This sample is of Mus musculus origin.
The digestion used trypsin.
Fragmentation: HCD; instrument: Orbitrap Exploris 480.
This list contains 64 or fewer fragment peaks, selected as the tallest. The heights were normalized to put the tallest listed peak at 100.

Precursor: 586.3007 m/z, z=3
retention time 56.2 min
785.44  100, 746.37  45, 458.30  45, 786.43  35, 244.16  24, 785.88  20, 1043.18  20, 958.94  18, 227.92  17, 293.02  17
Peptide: VFRPIGDPESEQSAPK
Match probability: 0.60
Other candidates: n/a
Observed mass: 1755.880 Da
Assignments: b7 785.44; y7 746.37; y2 244.16